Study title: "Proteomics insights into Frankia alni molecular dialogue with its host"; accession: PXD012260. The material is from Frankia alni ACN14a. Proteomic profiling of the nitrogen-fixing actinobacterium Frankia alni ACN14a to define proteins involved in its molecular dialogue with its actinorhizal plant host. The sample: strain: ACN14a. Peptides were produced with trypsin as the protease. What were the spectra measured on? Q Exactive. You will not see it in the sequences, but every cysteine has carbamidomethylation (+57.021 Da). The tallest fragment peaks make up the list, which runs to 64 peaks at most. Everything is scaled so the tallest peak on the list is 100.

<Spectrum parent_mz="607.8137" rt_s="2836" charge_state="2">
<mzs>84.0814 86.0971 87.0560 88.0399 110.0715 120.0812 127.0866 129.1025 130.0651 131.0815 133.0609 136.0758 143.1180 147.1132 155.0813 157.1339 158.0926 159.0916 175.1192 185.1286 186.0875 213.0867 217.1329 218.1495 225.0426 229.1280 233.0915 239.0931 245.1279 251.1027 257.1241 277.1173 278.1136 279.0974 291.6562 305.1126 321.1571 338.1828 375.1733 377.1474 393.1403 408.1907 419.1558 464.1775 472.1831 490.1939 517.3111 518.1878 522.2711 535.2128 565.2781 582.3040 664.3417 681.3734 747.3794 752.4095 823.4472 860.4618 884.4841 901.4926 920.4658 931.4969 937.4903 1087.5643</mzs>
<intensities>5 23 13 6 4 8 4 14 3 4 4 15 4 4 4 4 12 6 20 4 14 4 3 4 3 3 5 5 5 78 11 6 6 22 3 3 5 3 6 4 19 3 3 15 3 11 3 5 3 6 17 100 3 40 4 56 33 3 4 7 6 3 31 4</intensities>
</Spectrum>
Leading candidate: GPEAIQELMAR
Certainty: 90%
Mods: none
Bonds covered: 5 of 10
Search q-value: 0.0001
Species: Frankia alni
Peak identities:
y1	175.1192
y6	747.3794
y7	860.4618
y8	931.4969
b2	155.0813
y1-NH3	158.0926
y2-NH3	229.1280
a2	127.0866
L/I immonium	86.0971
Likely interfering peptide: DYNAAVPFYR, charge 2, m/z 608.29; its peaks: b2 279.0974, y2 338.1828, b3 393.1403, b4 464.1775, b5 535.2128, y4 582.3040, y5 681.3734, y6 752.4095, y7 823.4472, y8 937.4903